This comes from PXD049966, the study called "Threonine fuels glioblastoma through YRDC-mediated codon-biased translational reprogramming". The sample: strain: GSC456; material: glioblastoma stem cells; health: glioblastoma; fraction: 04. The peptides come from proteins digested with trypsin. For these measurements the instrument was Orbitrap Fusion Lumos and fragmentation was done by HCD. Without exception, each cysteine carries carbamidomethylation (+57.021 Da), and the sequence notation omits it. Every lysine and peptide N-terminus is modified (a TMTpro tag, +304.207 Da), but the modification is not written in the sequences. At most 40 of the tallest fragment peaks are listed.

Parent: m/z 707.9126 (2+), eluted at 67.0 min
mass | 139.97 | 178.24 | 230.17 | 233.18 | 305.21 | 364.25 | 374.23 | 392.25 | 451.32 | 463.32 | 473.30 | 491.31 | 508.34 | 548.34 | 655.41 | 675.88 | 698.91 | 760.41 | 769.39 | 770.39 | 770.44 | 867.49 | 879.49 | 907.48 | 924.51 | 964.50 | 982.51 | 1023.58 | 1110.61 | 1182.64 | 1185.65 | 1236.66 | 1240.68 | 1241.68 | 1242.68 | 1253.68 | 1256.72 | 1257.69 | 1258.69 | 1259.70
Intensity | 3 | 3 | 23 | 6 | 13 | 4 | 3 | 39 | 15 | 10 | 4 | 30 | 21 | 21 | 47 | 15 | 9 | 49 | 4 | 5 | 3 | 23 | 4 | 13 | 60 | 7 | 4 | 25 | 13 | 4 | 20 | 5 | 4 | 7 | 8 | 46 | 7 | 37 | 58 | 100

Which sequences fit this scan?
#1 SVGPDFGK, probability 0.99

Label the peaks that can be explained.
ion	m/z
whole tag	305.21
a_1	364.25
b_1	392.25
y_1	451.32
a_2	463.32
b_2-H2O	473.30
b_2	491.31
y_2	508.34
b_3	548.34
y_3	655.41
precursor-H2O^2+	698.91
b_5	760.41
y_4	770.44
y_5	867.49
a_6	879.49
b_6	907.48
y_6	924.51
b_7	964.50
y_7	1023.58

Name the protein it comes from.
DNA-dependent protein kinase catalytic subunit (PRKDC, P78527), residues 2695 to 2702.

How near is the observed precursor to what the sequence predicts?
m/z calculated: 707.9129. Resulting error: -0.5 ppm.

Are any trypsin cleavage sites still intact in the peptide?
Count: 0.

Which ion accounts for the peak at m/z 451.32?
The m/z 451.32 peak is y_1, meaning the last residue (K), charge 1+.